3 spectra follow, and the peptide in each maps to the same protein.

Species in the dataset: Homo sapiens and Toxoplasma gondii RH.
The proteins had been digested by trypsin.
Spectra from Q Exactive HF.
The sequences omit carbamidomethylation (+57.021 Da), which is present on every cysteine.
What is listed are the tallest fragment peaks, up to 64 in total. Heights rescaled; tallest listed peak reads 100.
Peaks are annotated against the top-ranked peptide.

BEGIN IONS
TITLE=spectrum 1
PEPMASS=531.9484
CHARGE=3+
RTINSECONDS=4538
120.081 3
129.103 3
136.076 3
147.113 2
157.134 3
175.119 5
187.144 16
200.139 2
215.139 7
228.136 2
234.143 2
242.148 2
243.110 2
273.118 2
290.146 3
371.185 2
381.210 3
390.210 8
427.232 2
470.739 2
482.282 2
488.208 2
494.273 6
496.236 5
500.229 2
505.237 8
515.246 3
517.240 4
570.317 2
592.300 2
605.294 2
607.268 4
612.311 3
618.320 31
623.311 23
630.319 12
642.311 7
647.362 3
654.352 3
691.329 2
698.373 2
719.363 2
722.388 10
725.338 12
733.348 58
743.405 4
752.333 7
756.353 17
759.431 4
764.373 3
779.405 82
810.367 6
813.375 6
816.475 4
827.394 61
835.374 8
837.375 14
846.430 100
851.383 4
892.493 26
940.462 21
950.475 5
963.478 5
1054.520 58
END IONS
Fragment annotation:
175.119 → y1 +R
482.282 → y4 +HLG
642.311 → y5 +C
756.353 → y6 +N
827.394 → y7 +A
940.462 → y8 +I
470.739 → y8^2
1054.520 → y9 +N
242.148 → b3 +LAG
427.232 → b5 +AN
654.352 → b7 +IN
810.367 → y7-17
157.134 → a2
243.110 → internal GAN
Putative IDs:
#1 LAGANINIANCHLGR | high, 99%
Probable second peptide in the scan: TLLDIDNTR, charge 2, m/z 530.79; its peaks: b2 215.139, y3 390.210, y4 505.237, y5 618.320, y6 733.348, y7 846.430

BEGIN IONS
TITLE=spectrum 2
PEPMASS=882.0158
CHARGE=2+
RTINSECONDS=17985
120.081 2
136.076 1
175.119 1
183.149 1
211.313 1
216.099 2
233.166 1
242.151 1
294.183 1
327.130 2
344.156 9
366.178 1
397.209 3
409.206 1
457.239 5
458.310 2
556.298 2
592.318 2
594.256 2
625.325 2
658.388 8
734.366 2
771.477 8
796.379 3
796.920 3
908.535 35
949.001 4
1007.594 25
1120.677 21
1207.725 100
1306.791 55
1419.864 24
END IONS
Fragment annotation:
175.119 → y1 +R
458.310 → y4 +ILG
658.388 → y6 +AE
771.477 → y7 +L
908.535 → y8 +H
1007.594 → y9 +V
1120.677 → y10 +L
1207.725 → y11 +S
1306.791 → y12 +V
1419.864 → y13 +L
216.099 → b2 +SQ
344.156 → b3 +Q
457.239 → b4 +L
327.130 → b3-17
625.325 → b6-18
242.151 → internal QL
Putative IDs:
#1 SQQLVSLVHLAEILGR | high, 99%

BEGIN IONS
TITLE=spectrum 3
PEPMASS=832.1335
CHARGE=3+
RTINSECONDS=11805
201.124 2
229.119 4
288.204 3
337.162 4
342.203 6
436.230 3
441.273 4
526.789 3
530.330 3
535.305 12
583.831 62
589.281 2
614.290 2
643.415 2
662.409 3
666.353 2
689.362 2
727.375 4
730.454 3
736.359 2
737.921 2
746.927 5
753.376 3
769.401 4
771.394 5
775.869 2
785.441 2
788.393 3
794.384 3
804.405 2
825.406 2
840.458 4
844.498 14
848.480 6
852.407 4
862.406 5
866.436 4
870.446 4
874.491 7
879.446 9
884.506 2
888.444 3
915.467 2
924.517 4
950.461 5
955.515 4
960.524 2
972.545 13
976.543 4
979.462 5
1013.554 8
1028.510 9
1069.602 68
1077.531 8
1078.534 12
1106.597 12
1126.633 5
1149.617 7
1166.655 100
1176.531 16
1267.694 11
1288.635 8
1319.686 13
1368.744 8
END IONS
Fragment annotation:
288.204 → y2 +LR
530.330 → y4 +LE
643.415 → y5 +I
730.454 → y6 +S
844.498 → y7 +N
972.545 → y8 +Q
1069.602 → y9 +P
535.305 → y9^2
1166.655 → y10 +P
583.831 → y10^2
1267.694 → y11 +T
1368.744 → y12 +T
229.119 → b2 +VE
342.203 → b3 +L
441.273 → b4 +V
884.506 → b8
1013.554 → b9 +E
1126.633 → b10 +L
955.515 → y8-17
526.789 → y9-17^2
1149.617 → y10-17
201.124 → a2
Putative IDs:
#1 VELVVSKEELTTPPQNSILELR | high, 99%
Probable second peptide in the scan: AQHVVDETYKDVEQWTTLSIK, charge 3, m/z 830.76; its peaks: b3 337.162, b4 436.230, y6 662.409, y8 976.543, y11 1319.686

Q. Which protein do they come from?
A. D-3-phosphoglycerate dehydrogenase (BN1205_091750, B9PNE7, Toxoplasma gondii).

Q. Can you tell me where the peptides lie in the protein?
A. SQQLVSLVHLAEILGR (337-352), VELVVSKEELTTPPQNSILELR (412-433), LAGANINIANCHLGR (533-547).

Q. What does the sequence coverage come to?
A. 9% coverage, from 53 of 604 residues.